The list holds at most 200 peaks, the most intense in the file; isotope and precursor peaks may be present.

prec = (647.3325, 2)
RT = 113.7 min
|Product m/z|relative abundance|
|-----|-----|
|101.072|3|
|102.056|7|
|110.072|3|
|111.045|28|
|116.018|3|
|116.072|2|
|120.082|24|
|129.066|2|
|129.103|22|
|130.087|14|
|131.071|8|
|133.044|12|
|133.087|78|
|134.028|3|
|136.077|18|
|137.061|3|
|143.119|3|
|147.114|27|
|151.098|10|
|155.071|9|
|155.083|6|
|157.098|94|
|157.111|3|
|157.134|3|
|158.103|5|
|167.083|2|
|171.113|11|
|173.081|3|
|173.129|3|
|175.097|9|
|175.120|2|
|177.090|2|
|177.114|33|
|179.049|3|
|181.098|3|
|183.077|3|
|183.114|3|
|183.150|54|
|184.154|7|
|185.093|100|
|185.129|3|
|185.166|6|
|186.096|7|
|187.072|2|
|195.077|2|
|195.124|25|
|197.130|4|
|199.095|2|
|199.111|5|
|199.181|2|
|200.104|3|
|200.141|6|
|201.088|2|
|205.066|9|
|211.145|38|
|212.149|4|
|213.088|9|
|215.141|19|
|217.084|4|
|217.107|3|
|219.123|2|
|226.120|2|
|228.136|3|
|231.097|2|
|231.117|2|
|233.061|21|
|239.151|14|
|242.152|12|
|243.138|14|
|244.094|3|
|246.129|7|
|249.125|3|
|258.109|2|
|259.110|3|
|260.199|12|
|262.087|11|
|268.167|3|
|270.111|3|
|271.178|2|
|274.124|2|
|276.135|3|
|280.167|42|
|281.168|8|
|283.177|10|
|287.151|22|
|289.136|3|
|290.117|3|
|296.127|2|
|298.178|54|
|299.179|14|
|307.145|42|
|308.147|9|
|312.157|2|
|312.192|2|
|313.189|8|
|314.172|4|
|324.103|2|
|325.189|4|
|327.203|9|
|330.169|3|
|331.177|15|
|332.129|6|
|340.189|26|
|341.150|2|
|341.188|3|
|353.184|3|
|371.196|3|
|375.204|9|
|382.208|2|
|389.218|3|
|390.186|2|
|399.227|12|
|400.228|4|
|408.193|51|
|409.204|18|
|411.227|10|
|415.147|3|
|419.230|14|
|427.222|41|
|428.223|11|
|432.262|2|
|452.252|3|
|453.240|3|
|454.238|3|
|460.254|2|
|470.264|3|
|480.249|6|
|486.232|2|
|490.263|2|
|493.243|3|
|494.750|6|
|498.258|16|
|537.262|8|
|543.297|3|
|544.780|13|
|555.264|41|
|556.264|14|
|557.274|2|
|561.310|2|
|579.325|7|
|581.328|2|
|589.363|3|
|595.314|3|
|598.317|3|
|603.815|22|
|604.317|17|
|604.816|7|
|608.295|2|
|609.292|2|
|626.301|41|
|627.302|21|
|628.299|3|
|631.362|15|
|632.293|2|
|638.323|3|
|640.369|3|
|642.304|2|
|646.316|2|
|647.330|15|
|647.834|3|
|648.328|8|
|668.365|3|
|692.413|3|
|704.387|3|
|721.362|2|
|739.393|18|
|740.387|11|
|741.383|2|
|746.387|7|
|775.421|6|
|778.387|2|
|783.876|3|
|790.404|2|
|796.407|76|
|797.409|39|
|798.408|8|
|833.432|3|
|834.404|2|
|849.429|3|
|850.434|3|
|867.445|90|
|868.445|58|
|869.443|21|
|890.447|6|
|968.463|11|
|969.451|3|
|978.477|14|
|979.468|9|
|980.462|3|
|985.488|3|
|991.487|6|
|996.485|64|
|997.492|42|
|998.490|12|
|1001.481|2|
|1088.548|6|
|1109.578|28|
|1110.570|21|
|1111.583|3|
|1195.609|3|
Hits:
1. SPLEAGLAFTC[+57.0215]K, probability 0.99
Mods: carbamidomethylation on C11; Theoretical neutral mass: 1292.6435 Da; Share of listed intensity explained: 65%; Bonds covered: 10 of 11; Precursor neutral mass: 1292.650 Da; Order not fixed by the main ion series: G6-L7
Peak assignments: {"101.07": "AG-CO internal", "102.06": "imm(E)", "120.08": "imm(F)", "129.07": "AG internal", "129.10": "y1-H2O", "130.09": "y1-NH3", "133.04": "imm(C(cam))", "143.12": "GL-CO internal", "147.11": "y1", "157.10": "a2", "157.13": "LA-CO internal", "158.10": "a2 iso1", "167.08": "b2-H2O", "171.11": "GL internal", "183.08": "EA-H2O internal", "183.15": "PL-CO internal", "184.15": "PL-CO internal iso1", "185.09": "b2", "185.13": "LA internal", "186.10": "b2 iso1", "201.09": "EA internal", "211.15": "PL internal", "212.15": "PL internal iso1", "242.15": "AGL internal", "249.13": "FT internal", "258.11": "EAG internal", "262.09": "TC[+57.0215] internal", "280.17": "b3-H2O", "281.17": "b3-H2O iso1", "289.14": "y2-H2O", "290.12": "y2-NH3", "298.18": "b3", "299.18": "b3 iso1", "307.15": "y2", "308.15": "y2 iso1", "313.19": "AGLA internal", "314.17": "LEA internal", "340.19": "PLE internal", "341.19": "PLE internal iso1", "371.20": "LEAG internal", "389.22": "GLAF internal", "390.19": "y3-H2O", "399.23": "a4", "400.23": "a4 iso1", "408.19": "y3", "411.23": "PLEA internal", "427.22": "b4", "428.22": "b4 iso1", "470.26": "a5", "480.25": "b5-H2O", "498.26": "b5", "555.26": "y4", "556.26": "y4 iso1", "581.33": "PLEAGL internal", "603.82": "y11++", "604.32": "y11++ iso1", "604.82": "y11++ iso2", "608.30": "y5-H2O", "626.30": "y5", "627.30": "y5 iso1", "628.30": "y5 iso2", "638.32": "parent-H2O++", "640.37": "a7", "647.33": "parent++", "647.83": "parent++ iso1", "668.37": "b7", "796.41": "y7", "797.41": "y7 iso1", "798.41": "y7 iso2", "849.43": "y8-H2O", "850.43": "y8-H2O iso1", "867.45": "y8", "868.45": "y8 iso1", "869.44": "y8 iso2", "978.48": "y9-H2O", "979.47": "y9-NH3", "996.49": "y9", "997.49": "y9 iso1", "998.49": "y9 iso2", "1109.58": "y10"}

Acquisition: The sample originates from Homo sapiens. Ions fragmented via HCD.